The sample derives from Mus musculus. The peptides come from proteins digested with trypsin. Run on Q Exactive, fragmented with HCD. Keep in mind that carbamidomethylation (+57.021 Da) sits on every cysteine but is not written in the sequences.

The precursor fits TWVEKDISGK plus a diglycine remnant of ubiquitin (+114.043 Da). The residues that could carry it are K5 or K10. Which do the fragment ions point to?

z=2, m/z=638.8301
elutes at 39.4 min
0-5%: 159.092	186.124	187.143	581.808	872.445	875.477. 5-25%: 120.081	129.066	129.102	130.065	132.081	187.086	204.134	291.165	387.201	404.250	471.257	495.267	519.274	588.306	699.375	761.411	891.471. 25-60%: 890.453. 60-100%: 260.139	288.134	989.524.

The modification is assigned to K5: TWVEK[+114.0429]DISGK. The ion evidence from y2 at 204.134, y3 at 291.165 and y4 at 404.250 matches a modified K5 and not a modification on K10.

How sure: very strong
Peaks accounted for: [(989.524, "y8"), (260.139, "y5^2"), (288.134, "b2"), (890.453, "y7"), (761.411, "y6"), (291.165, "y3"), (129.102, "y1-H2O"), (387.201, "b3"), (204.134, "y2"), (404.250, "y4"), (519.274, "y5"), (471.257, "internal VEK[+114.0429]"), (588.306, "y9^2"), (495.267, "y8^2"), (872.445, "y7-H2O"), (186.124, "y2-H2O"), (159.092, "Imm-W")]